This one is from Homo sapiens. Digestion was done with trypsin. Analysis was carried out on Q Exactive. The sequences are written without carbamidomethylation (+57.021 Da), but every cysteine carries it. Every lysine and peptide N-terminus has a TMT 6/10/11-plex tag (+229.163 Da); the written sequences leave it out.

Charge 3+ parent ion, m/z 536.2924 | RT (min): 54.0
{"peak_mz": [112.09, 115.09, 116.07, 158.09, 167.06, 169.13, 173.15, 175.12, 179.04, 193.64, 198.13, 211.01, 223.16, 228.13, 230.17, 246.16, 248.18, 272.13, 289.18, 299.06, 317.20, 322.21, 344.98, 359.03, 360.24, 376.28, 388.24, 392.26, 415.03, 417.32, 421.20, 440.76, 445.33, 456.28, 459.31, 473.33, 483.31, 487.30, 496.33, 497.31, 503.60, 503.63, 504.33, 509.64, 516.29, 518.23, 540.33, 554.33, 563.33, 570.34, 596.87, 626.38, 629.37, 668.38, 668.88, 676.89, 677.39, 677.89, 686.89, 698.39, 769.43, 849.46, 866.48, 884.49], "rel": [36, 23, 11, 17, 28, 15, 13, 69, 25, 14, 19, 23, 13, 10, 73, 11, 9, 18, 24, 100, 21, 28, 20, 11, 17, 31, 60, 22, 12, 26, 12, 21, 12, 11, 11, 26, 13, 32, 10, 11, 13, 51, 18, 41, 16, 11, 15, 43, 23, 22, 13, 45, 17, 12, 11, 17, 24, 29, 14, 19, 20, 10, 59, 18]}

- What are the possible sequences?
  SAVRPAS[Phospho]LNLNR - 0.99

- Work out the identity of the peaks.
  y1 (175.12); y4 (516.29); y5 (629.37); b1 (317.20); b2 (388.24); b3 (487.30); b4++ (322.21); y1-NH3 (158.09); y2-NH3 (272.13); y6-H3PO4 (698.39); y7-H3PO4 (769.43); y8-H3PO4 (866.48); b4-NH3 (626.38); b7-H3PO4++ (440.76); b8-H3PO4++ (497.31); b9-H3PO4++ (554.33); a2 (360.24); a3 (459.31); p-H3PO4+++ (503.63); imm R-NH3 (112.09); intact tag (230.17)

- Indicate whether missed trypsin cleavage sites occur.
  No site was missed.